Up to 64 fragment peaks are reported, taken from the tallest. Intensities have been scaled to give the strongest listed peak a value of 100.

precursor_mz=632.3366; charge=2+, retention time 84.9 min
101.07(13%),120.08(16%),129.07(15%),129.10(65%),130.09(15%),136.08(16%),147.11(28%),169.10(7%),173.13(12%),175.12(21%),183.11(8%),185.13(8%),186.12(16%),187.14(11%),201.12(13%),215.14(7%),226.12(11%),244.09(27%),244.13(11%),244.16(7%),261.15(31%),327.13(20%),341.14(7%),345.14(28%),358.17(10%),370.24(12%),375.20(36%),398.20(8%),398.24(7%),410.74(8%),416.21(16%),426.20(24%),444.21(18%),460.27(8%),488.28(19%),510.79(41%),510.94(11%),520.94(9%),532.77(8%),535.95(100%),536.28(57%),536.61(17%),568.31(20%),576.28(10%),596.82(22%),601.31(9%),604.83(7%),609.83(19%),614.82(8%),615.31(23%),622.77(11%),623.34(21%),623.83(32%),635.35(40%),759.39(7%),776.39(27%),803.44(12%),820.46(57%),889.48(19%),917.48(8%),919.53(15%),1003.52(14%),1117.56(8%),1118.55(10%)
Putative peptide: AGDTVK[Carbamidomethyl]FINNK
Reliability: probable, 90%
Modified residues: carbamidomethylation on K6; Calculated monoisotopic mass: 1262.6619 Da; Precursor error: -2.6 ppm; Intensity explained: 61%; Backbone bonds with an ion: 10 of 10; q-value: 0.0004; Precursor neutral mass: 1262.659 Da
Fragment matches: y1-18 = 129.10, y6 = 820.46, y8(2+) = 510.79, y5 = 635.35, y3 = 375.20, prec-17(2+) = 623.83, y2 = 261.15, y1 = 147.11, b4 = 345.14, b3 = 244.09, b7 = 776.39, b5-18 = 426.20, y10(2+) = 596.82, y9(2+) = 568.31, b4-18 = 327.13, y4 = 488.28, b8 = 889.48, b5 = 444.21, a5 = 416.21, imm. F = 120.08, y1-17 = 130.09, b2 = 129.07, y7 = 919.53, b9 = 1003.52, TV internal = 201.12, a2 = 101.07, TV-28 internal = 173.13, y6-17 = 803.44, y2-17 = 244.13, y3-17 = 358.17, y7(2+) = 460.27, y6(2+) = 410.74, b10 = 1117.56, TV-18 internal = 183.11

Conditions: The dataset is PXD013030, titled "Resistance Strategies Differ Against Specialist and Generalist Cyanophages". Conditions of this sample: organism: Synechococcus; treatment: cyanophage infection. Digestion was done with trypsin. Run on Q Exactive, fragmented with HCD.